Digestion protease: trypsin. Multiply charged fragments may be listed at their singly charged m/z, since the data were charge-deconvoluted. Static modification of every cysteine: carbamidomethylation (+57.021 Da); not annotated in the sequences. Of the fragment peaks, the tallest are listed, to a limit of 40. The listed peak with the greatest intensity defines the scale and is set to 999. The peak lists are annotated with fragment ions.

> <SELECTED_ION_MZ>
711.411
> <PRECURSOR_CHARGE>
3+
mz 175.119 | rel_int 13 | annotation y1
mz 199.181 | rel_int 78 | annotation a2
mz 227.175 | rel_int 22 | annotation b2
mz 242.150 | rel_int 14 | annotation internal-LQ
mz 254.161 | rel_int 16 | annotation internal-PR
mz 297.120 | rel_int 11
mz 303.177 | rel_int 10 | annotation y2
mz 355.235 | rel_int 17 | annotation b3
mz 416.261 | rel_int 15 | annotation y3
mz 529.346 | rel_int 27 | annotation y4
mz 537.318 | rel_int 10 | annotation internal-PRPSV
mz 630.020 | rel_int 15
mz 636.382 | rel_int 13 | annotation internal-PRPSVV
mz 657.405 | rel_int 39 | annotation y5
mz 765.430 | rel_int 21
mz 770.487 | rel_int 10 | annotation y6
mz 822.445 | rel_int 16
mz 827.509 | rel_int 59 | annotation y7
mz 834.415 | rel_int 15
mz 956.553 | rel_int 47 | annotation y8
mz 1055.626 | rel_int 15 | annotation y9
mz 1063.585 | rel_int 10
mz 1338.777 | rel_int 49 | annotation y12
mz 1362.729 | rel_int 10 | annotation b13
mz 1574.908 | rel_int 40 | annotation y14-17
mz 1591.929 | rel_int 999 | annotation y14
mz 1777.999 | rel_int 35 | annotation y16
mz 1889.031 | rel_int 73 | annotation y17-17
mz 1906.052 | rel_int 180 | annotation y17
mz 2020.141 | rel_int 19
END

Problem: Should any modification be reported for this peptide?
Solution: The answer is no.

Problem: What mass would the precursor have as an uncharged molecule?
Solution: With 1.00728 as the proton mass, (m/z − 1.00728) × 3 = 2131.211 Da.

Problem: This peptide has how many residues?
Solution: Peptide length = 19 residues.

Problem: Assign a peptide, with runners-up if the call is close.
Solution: LLQADPRPSVVEGLQLLQR
Estimated confidence: very high, 99%
Could also be: none close

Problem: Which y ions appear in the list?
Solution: y1, y2, y3, y4, y5, y6, y7, y8, y9, y12, y14, y16 and y17.

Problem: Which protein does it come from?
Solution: Exportin-5 (LOC118263828, A0A9R0EG88, Spodoptera frugiperda), residues 509 to 527 (other genes whose proteins hold it: 2).